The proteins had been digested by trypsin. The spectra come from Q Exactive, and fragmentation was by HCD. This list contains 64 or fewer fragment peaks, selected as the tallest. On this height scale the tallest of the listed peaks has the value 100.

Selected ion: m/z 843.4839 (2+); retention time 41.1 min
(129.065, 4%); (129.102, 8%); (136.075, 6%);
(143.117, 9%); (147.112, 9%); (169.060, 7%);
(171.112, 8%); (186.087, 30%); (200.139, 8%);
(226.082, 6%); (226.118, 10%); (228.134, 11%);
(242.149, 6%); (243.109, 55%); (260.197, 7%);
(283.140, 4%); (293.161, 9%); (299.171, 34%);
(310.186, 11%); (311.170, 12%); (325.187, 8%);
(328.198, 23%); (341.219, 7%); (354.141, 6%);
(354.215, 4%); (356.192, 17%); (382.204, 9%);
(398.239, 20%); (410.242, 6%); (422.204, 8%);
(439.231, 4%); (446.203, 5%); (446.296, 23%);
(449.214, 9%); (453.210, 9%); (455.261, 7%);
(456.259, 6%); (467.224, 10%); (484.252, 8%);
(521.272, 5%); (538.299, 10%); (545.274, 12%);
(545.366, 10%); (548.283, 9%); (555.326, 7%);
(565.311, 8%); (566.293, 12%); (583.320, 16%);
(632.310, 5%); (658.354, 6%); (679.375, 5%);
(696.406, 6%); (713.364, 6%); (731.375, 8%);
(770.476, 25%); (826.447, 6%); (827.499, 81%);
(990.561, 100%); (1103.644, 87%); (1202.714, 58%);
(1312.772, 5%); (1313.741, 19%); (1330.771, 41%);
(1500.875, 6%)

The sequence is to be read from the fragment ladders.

In neutral form, the 2+ precursor at m/z 843.4839 has a mass of 1684.953 Da.

Beginning at water plus a proton (19.018), read the y ions from the C-terminus:
y1 147.112: +128.094 = K
y2 260.197: +113.085 = L/I
y? 446.296: +186.099 = a gap, perhaps W, or S + V
y? 545.366: +99.070 = V
y? 770.476: +225.110 = a gap, perhaps P + Q
y? 827.499: +57.023 = G
y? 990.561: +163.062 = Y
y? 1103.644: +113.083 = L/I
y? 1202.714: +99.070 = V
y? 1330.771: +128.057 = Q
y? 1500.875: +170.104 = a gap, perhaps A + V, or G + L/I
Gap between the last y ion and the whole peptide (MH+): 185.09 = a gap, perhaps A + N, or G + Q

Stepping through the b ions from the N-terminus, beginning from a proton (1.007):
b2 186.087: +185.080 = a gap, perhaps A + N, or G + Q
b3 243.109: +57.022 = G
b4 356.192: +113.083 = L/I
b5 484.252: +128.060 = Q
b6 583.320: +99.068 = V
b7 696.406: +113.086 = L/I

Partial sequence: <gap 185.080>GLQVLYG<gap 225.110>V<gap 186.099>LK. Mass does not tell L from I, so L stands for either.

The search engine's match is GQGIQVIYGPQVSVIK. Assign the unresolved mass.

Gap 185.080 -> GQ (185.080)
Gap 225.110 -> PQ (225.111)
Gap 186.099 -> SV (186.100)
The peptide's calculated mass is 1684.951 Da.

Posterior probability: 99%
Peak identities:
y1-H2O: 129.102
imm Y: 136.075
int. GI-CO: 143.117
y1: 147.112
b2-NH3: 169.060
int. GI: 171.112
b2: 186.087
int. QV-CO: 200.139
b3-NH3: 226.082
int. PQ: 226.118
int. QV: 228.134
int. IQ: 242.149
b3: 243.109
y2: 260.197
int. GPQ: 283.140
int. QGI: 299.171
int. PQV: 325.187
a4: 328.198
int. IQV: 341.219
b4: 356.192
int. GIQV: 398.239
int. YGPQ: 446.203
y4: 446.296
a5: 456.259
b5-NH3: 467.224
b5: 484.252
y5: 545.366
a6: 555.326
b6-H2O: 565.311
b6-NH3: 566.293
b6: 583.320
b7-NH3: 679.375
b7: 696.406
y7: 770.476
y8: 827.499
y9: 990.561
y10: 1103.644
y11: 1202.714
y12-H2O: 1312.772
y12-NH3: 1313.741
y12: 1330.771
y14: 1500.875